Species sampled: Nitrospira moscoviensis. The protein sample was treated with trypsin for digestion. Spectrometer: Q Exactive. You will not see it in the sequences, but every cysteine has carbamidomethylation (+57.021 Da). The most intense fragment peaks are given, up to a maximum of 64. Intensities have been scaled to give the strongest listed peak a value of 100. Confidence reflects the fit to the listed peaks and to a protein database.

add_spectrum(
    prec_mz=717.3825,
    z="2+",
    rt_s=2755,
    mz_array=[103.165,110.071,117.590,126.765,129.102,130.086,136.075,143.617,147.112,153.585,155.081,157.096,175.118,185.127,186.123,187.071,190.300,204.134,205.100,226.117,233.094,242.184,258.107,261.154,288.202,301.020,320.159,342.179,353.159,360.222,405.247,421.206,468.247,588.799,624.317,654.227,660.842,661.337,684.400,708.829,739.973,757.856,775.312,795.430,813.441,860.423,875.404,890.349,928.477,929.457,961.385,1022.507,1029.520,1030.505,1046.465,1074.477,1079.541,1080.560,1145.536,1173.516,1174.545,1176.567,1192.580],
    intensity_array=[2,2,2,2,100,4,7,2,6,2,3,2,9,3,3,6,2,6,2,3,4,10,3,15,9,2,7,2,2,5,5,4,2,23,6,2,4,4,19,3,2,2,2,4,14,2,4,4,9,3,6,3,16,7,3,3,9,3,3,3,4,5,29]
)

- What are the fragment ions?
  175.118 y1 +R | 288.202 y2 +I | 684.400 y6 | 813.441 y7 +E | 928.477 y8 +D | 1029.520 y9 +T | 1192.580 y10 +Y | 660.842 y11^2+ +K | 242.184 b2 +IK | 405.247 b3 +Y | 795.430 y7-H2O | 136.075 Y immonium

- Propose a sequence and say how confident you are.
  IKYTDEPLGEIR
Match confidence: 0.99